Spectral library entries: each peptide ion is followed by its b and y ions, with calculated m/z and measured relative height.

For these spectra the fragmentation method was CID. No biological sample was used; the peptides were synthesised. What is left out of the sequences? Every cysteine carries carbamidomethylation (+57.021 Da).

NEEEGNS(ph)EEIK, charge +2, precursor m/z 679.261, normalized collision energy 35
244.09; 230 <b2+>,
260.20; 50 <y2+>,
373.14; 190 <b3+>,
389.24; 50 <y3+>,
493.20; 30 <y8++>,
502.18; 210 <b4+>,
518.28; 30 <y4+>,
557.72; 50 <y9++>,
559.20; 40 <b5+>,
622.24; 1000 <y10++>,
799.32; 50 <y6+>,
856.34; 440 <y7+>,
969.28; 10 <b8+>,
985.39; 150 <y8+>,
1098.33; 70 <b9+>,
1114.43; 220 <y9+>,
1211.41; 50 <b10+>

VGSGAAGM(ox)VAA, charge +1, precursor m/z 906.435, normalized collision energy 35
443.22; 85 <b6+>,
464.22; 64 <y5+>,
500.25; 21 <b7+>,
535.25; 74 <y6+>,
606.29; 74 <y7+>,
647.28; 223 <b8+>,
663.31; 106 <y8+>,
746.35; 755 <b9+>,
750.35; 117 <y9+>,
807.37; 43 <y10+>,
817.39; 1000 <b10+>

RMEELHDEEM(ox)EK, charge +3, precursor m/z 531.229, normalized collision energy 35
276.16; 20 <y2+>,
276.62; 20 <y4++>,
288.15; 20 <b2+>,
398.66; 380 <y6++>,
417.19; 150 <b3+>,
423.19; 90 <y3+>,
456.21; 350 <b7++>,
467.18; 510 <y7++>,
520.73; 180 <b8++>,
523.73; 1000 <y8++>,
546.23; 940 <b4+>,
552.23; 60 <y4+>,
585.25; 280 <b9++>,
588.25; 50 <y9++>,
658.77; 140 <b10++>,
659.32; 880 <b5+>,
681.28; 210 <y5+>,
718.29; 40 <y11++>,
723.29; 320 <b11++>,
796.30; 710 <y6+>,
911.40; 30 <b7+>,
933.36; 70 <y7+>

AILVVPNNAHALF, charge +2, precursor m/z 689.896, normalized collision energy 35
298.21; 120 <b3+>,
397.28; 260 <b4+>,
442.22; 20 <y8++>,
487.27; 10 <y4+>,
491.76; 30 <y9++>,
496.35; 310 <b5+>,
515.30; 20 <b10++>,
541.29; 10 <y10++>,
550.81; 40 <b11++>,
558.30; 70 <y5+>,
593.40; 130 <b6+>,
597.84; 190 <y11++>,
607.36; 150 <b12++>,
654.38; 30 <y12++>,
672.35; 50 <y6+>,
786.39; 20 <y7+>,
821.49; 10 <b8+>,
883.44; 1000 <y8+>,
892.53; 10 <b9+>,
982.51; 320 <y9+>,
1081.58; 100 <y10+>,
1100.62; 10 <b11+>,
1194.66; 30 <y11+>,
1213.71; 10 <b12+>

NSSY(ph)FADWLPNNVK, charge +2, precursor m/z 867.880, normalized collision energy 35
360.22; 20 <y3+>,
474.27; 20 <y4+>,
493.26; 20 <y8++>,
528.78; 10 <y9++>,
532.14; 50 <b4+>,
571.32; 1000 <y5+>,
602.31; 20 <y10++>,
679.21; 50 <b5+>,
684.40; 410 <y6+>,
723.83; 20 <y11++>,
750.25; 70 <b6+>,
767.34; 50 <y12++>,
810.86; 80 <y13++>,
985.51; 120 <y8+>,
1051.36; 220 <b8+>,
1056.55; 90 <y9+>,
1164.44; 450 <b9+>,
1203.62; 130 <y10+>,
1375.54; 30 <b11+>,
1446.65; 20 <y11+>,
1489.58; 20 <b12+>,
1588.65; 30 <b13+>

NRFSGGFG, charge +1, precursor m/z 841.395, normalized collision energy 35
271.15; 390 <b2+>,
280.13; 70 <y3+>,
337.15; 10 <y4+>,
418.22; 170 <b3+>,
424.18; 100 <y5+>,
505.25; 160 <b4+>,
562.27; 110 <b5+>,
571.25; 380 <y6+>,
619.29; 360 <b6+>,
727.35; 360 <y7+>,
766.36; 1000 <b7+>

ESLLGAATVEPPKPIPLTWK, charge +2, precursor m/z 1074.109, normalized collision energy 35
434.24; 20 <y3+>,
547.32; 20 <y4+>,
571.31; 10 <b6+>,
642.35; 30 <b7+>,
644.38; 170 <y5+>,
695.88; 20 <b14++>,
743.39; 50 <b8+>,
752.42; 20 <b15++>,
753.44; 80 <y13++>,
757.46; 10 <y6+>,
788.96; 70 <y14++>,
800.95; 10 <b16++>,
824.48; 110 <y15++>,
842.46; 40 <b9+>,
852.99; 90 <y16++>,
854.51; 110 <y7+>,
857.49; 10 <b17++>,
908.02; 20 <b18++>,
909.53; 70 <y17++>,
966.07; 40 <y18++>,
971.50; 100 <b10+>,
982.61; 40 <y8+>,
1001.06; 50 <b19++>,
1009.59; 120 <y19++>,
1079.66; 30 <y9+>,
1165.61; 10 <b12+>,
1176.71; 1000 <y10+>,
1293.70; 20 <b13+>,
1305.76; 270 <y11+>,
1404.82; 140 <y12+>,
1503.84; 150 <b15+>,
1505.87; 180 <y13+>,
1576.91; 120 <y14+>,
1704.97; 50 <y16+>,
1713.98; 20 <b17+>,
1815.03; 30 <b18+>

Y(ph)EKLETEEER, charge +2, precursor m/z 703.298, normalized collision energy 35
304.16; 140 <y2+>,
372.15; 10 <b5++>,
373.08; 100 <b2+>,
433.20; 190 <y3+>,
501.17; 190 <b3+>,
517.26; 630 <y8++>,
562.25; 150 <y4+>,
581.78; 60 <y9++>,
614.26; 120 <b4+>,
663.29; 700 <y5+>,
743.30; 260 <b5+>,
792.34; 830 <y6+>,
844.35; 60 <b6+>,
905.42; 1000 <y7+>,
973.39; 80 <b7+>,
1033.52; 120 <y8+>,
1102.43; 100 <b8+>,
1231.48; 120 <b9+>

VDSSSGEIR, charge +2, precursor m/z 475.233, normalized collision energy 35
175.12; 70 <y1+>,
215.10; 380 <b2+>,
288.20; 210 <y2+>,
302.13; 100 <b3+>,
324.67; 20 <y6++>,
368.19; 70 <y7++>,
389.17; 50 <b4+>,
417.25; 80 <y3+>,
425.70; 30 <y8++>,
561.30; 500 <y5+>,
648.33; 210 <y6+>,
662.26; 40 <b7+>,
735.36; 1000 <y7+>,
775.35; 30 <b8+>,
850.39; 120 <y8+>

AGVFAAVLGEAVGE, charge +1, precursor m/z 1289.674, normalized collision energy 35
517.28; 20 <b6+>,
616.35; 70 <b7+>,
674.34; 40 <y7+>,
729.43; 150 <b8+>,
773.40; 20 <y8+>,
786.45; 90 <b9+>,
844.44; 50 <y9+>,
915.49; 340 <b10+>,
986.53; 780 <b11+>,
1085.60; 1000 <b12+>,
1142.62; 310 <b13+>

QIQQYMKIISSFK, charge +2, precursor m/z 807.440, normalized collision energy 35
294.18; 353 <y2+>,
370.21; 118 <b3+>,
381.21; 235 <y3+>,
411.76; 59 <y7++>,
460.74; 177 <b7++>,
468.25; 941 <y4+>,
498.27; 118 <b4+>,
573.82; 118 <b9++>,
581.33; 1000 <y5+>,
617.34; 118 <b10++>,
622.84; 235 <y10++>,
661.33; 353 <b5+>,
686.87; 824 <y11++>,
694.41; 706 <y6+>,
734.39; 412 <b12++>,
743.41; 941 <y12++>,
792.37; 529 <b6+>,
822.51; 412 <y7+>,
920.47; 118 <b7+>,
953.55; 647 <y8+>,
1033.55; 412 <b8+>,
1116.61; 765 <y9+>,
1146.63; 471 <b9+>,
1233.67; 118 <b10+>,
1244.67; 471 <y10+>,
1320.70; 59 <b11+>,
1372.73; 353 <y11+>,
1467.77; 177 <b12+>

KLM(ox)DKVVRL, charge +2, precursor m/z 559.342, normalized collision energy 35
242.19; 56 <b2+>,
288.20; 111 <y2+>,
316.68; 167 <b5++>,
387.27; 167 <y3+>,
389.22; 56 <b3+>,
438.75; 444 <y7++>,
486.34; 333 <y4+>,
493.79; 833 <b8++>,
495.29; 944 <y8++>,
504.25; 667 <b4+>,
614.43; 1000 <y5+>,
729.46; 222 <y6+>,
731.41; 56 <b6+>,
876.50; 278 <y7+>,
989.58; 167 <y8+>

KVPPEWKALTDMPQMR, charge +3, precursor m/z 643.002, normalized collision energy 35
228.17; 15 <b2+>,
525.31; 15 <b9++>,
531.27; 44 <y4+>,
551.32; 15 <b5+>,
595.80; 15 <y10++>,
662.31; 59 <y5+>,
688.84; 44 <y11++>,
777.34; 29 <y6+>,
801.89; 103 <y13++>,
850.42; 1000 <y14++>,
878.39; 44 <y7+>,
899.95; 191 <y15++>